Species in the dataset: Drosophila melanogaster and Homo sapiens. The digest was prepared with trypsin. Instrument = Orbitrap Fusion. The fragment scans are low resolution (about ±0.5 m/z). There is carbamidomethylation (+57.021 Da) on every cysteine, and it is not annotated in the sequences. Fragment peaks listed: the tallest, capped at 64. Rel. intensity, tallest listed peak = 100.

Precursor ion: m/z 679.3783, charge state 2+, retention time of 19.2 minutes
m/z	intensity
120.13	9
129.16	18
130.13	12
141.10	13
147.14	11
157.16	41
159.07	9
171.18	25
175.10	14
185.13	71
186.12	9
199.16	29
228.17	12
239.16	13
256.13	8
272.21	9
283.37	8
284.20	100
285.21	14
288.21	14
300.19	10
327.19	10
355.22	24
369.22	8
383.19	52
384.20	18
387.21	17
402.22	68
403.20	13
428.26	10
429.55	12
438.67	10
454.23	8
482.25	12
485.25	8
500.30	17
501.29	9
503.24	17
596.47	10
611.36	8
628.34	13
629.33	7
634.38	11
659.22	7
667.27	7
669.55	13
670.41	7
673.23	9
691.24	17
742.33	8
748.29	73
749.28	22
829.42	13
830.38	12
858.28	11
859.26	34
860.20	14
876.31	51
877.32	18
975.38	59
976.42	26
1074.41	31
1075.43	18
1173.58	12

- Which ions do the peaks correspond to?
  y1 147.14, a2 157.16, b2 185.13, a3 256.13, b3 284.20, a4 355.22, b4 383.19, y4 402.22, y4 M+1 403.20, y9^2 438.67, a5 454.23, b5 482.25, y5-H2O 485.25, y5 503.24, y6 634.38, b7 667.27, y7-H2O 673.23, y7 691.24, y8 748.29, y8 M+1 749.28, y9 876.31, y9 M+1 877.32, y10 975.38, y10 M+1 976.42, y11 1074.41, y11 M+1 1075.43, y12 1173.58

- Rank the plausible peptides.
  AIVVVQGGMTPSAK
How sure: 99%

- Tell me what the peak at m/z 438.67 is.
  It is y9^2 at m/z 438.67: the last 9 residues (QGGMTPSAK), charge 2+.

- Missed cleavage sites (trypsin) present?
  Zero.